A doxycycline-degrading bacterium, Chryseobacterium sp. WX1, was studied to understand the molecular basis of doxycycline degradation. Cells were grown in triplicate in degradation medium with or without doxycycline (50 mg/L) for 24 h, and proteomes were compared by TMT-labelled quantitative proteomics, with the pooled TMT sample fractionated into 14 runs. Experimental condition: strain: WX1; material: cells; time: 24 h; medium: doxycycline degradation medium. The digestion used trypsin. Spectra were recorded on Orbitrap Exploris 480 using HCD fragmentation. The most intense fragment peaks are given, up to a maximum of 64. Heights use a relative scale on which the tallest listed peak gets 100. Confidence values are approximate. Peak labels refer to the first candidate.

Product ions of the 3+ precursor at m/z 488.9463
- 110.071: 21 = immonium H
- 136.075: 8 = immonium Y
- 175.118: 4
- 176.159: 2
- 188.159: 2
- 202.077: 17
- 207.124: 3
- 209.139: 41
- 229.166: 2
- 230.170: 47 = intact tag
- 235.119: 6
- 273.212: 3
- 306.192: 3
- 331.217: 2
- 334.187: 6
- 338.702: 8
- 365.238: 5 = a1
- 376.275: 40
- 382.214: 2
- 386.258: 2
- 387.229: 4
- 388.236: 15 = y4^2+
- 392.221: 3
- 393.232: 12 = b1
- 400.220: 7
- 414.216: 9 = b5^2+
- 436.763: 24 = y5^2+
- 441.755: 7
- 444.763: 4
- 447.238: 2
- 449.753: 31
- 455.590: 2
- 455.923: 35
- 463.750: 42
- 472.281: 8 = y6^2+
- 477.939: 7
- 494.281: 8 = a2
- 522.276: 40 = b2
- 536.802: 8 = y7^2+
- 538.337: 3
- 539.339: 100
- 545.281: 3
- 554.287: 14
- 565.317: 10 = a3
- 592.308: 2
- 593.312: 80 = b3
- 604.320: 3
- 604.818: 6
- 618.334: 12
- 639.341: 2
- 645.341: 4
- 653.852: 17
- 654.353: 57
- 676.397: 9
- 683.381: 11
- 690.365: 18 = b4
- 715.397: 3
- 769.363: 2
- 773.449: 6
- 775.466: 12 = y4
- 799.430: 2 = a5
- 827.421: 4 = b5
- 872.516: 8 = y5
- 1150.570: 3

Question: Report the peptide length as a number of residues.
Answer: 8 residues in total.

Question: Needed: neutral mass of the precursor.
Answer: The m/z less the proton mass (1.00728), all multiplied by 3, is 1463.817 Da.

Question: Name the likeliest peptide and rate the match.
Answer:
1. (tmt)-YEAPHYK(tmt)V: 0.98

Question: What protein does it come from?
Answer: Trigger factor (EG352_10870, A0AAD0YSS9, Chryseobacterium indologenes), residues 124 to 131; number of other genes with the same peptide: 5.